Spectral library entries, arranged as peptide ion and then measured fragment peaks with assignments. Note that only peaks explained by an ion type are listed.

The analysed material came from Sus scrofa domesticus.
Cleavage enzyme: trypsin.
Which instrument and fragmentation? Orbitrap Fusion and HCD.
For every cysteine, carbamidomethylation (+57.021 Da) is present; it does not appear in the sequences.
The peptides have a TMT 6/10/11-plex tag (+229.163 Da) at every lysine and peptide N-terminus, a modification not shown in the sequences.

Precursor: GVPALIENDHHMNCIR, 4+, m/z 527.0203
- [102.055, 4] E immonium
- [110.071, 49] H immonium
- [158.092, 4] y(1)-NH3+
- [175.119, 19] y(1)+
- [215.139, 6] internal IE-CO
- [230.170, 43] tag ion
- [243.134, 4] internal IE
- [253.093, 4] internal DH
- [269.106, 4] internal HM
- [275.125, 4] internal HH
- [287.191, 21] b(1)+
- [358.265, 30] a(2)+
- [386.260, 100] b(2)+
- [415.692, 11] y(6)++
- [448.234, 5] y(3)+
- [483.312, 10] b(3)+
- [484.221, 14] y(7)++
- [545.250, 4] y(4)-NH3+
- [554.349, 88] b(4)+
- [562.276, 18] y(4)+
- [598.755, 5] y(9)++
- [639.439, 12] a(5)+
- [654.271, 8] y(10)-H2O++
- [663.277, 7] y(10)++
- [667.433, 28] b(5)+
- [693.316, 38] y(5)+
- [719.819, 5] y(11)++
- [830.375, 44] y(6)+
- [967.433, 8] y(7)+
Match confidence: firm